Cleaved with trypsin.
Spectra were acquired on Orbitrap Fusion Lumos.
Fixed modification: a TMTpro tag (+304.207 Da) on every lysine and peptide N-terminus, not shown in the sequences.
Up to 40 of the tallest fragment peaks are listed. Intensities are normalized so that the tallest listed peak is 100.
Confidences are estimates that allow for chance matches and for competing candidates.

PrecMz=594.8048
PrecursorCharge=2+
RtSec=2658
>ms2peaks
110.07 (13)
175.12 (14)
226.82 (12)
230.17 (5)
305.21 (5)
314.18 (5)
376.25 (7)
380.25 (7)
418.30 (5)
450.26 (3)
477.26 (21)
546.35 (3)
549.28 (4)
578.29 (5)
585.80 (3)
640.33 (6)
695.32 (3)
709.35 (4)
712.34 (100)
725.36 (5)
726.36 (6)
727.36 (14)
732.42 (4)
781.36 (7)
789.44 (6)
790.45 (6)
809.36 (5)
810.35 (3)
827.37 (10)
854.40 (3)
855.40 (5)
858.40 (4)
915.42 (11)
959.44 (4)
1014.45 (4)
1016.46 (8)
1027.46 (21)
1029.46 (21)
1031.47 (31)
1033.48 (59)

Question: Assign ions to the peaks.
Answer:
* 175.12 = y1
* 305.21 = intact tag
* 314.18 = y3-17
* 477.26 = b2
* 549.28 = y5
* 585.80 = precursor-18^2+
* 640.33 = b3
* 695.32 = y6-17
* 709.35 = b4-18
* 712.34 = y6
* 727.36 = b4
* 809.36 = y7-18
* 810.35 = y7-17
* 827.37 = y7
* 858.40 = b5
* 915.42 = b6

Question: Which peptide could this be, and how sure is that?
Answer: GN[Deamidated]YSMGVR
Est. probability: 0.99
Alternatives: -

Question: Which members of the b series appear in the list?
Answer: b2, b3, b4, b5 and b6.

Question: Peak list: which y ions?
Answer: y1, y5, y6 and y7.

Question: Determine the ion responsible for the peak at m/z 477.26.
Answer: The annotation at m/z 477.26 is b2, which stands for the first 2 residues (GN), charge 1+.

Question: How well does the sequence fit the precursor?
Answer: By calculation the m/z is 594.8038, which means an error of +1.8 ppm.